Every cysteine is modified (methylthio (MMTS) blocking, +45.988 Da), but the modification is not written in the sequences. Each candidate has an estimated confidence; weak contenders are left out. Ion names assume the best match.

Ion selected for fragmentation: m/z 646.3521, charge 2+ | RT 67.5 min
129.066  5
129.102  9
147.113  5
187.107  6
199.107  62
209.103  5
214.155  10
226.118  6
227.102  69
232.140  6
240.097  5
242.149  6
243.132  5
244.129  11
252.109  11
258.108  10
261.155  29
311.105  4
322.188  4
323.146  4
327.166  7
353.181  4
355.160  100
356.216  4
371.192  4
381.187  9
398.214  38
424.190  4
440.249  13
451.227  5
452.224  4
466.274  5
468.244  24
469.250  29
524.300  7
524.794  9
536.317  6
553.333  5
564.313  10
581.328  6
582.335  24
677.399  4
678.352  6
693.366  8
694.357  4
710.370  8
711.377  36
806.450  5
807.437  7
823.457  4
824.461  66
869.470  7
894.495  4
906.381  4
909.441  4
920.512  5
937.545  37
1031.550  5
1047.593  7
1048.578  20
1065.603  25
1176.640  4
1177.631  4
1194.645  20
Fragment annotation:
129.102 y1-H2O
147.113 y1
199.107 a2
209.103 internal AH
214.155 internal QI-CO
227.102 b2
240.097 internal EQ-H2O
242.149 internal QI
243.132 internal LE
244.129 y2-NH3
252.109 internal HN
258.108 internal EQ
261.155 y2
322.188 internal LAH
323.146 internal AHN
327.166 a3
353.181 internal EQI-H2O
355.160 b3
356.216 internal ILE
371.192 internal EQI
381.187 y3-NH3
398.214 y3
440.249 a4
451.227 internal ELAH
452.224 y4-NH3
468.244 b4
469.250 y4
524.300 y9-H2O^2
524.794 y9-NH3^2
553.333 a5
581.328 b5
582.335 y5
693.366 y6-H2O
694.357 y6-NH3
710.370 b6
711.377 y6
806.450 y7-H2O
807.437 y7-NH3
823.457 b7
824.461 y7
894.495 b8
920.512 y8-NH3
937.545 y8
1031.550 b9
1047.593 y9-H2O
1048.578 y9-NH3
1065.603 y9
1176.640 y10-H2O
1194.645 y10
Leading candidate: PEQILELAHNK
ID confidence: almost certain
Mods: none
Formula: C57H94N16O18
Calculated monoisotopic mass: 1290.6932 Da
Precursor mass error: -2.7 ppm
Intensity explained: 91%
Precursor neutral mass: 1290.690 Da
Residues whose order the peaks leave open: none

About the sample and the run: The sample analysed here came from Marchantia polymorpha. Digested with trypsin. Setup: Orbitrap Exploris 480, HCD.